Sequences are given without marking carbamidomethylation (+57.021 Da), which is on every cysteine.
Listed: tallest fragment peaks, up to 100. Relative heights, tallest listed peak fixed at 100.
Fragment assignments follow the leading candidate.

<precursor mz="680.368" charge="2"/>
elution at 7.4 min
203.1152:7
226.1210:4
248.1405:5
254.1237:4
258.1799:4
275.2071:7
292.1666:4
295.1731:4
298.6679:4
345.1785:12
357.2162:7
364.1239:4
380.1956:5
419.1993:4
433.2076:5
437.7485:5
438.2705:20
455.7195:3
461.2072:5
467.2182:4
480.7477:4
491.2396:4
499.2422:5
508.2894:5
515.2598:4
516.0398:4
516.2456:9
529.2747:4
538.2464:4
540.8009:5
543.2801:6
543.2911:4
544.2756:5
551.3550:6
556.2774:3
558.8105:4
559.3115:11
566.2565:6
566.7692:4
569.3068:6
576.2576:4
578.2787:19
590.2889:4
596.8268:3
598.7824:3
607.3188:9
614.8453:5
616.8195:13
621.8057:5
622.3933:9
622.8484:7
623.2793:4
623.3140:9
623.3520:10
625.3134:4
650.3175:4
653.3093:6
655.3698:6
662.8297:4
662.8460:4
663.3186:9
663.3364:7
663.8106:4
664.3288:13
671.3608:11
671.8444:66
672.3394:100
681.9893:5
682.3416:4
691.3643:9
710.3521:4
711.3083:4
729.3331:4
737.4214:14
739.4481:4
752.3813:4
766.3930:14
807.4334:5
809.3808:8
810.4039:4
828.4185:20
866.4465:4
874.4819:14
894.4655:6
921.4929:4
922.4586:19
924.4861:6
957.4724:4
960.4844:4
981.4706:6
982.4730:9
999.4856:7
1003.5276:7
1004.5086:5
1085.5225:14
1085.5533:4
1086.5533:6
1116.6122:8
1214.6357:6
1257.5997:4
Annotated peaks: 671.8444 is prec-NH3²⁺; 438.2705 is y3; 922.4586 is b8; 1085.5225 is b9; 874.4819 is y7; 737.4214 is y6; 671.3608 is prec-H2O²⁺; 623.3520 is y10²⁺+i; 623.3140 is b5; 607.3188 is b10²⁺; 622.3933 is y5; 1116.6122 is y9; 809.3808 is b7; 622.8484 is y10²⁺; 1003.5276 is y8; 275.2071 is y2; 357.2162 is b3; 551.3550 is y4; 894.4655 is a8; 437.7485 is y7²⁺; 508.2894 is internal KLEH; 380.1956 is internal LEH; 226.1210 is b2-H2O; 258.1799 is y2-NH3; 558.8105 is y9²⁺
Peptide matches:
- DKLEHDAIYKK	secure, 99%
Elemental formula: C61H98N16O19; Bonds covered: 10 of 10; Measured neutral mass: 1358.721 Da; Order not shown by the fragments: none

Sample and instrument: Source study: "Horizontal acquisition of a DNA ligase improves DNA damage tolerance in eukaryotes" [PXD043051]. Sampled organism(s): Adineta vaga. Sample conditions: material: whole animal soluble protein extract. Protease for the digest: trypsin. Which instrument? timsTOF Pro.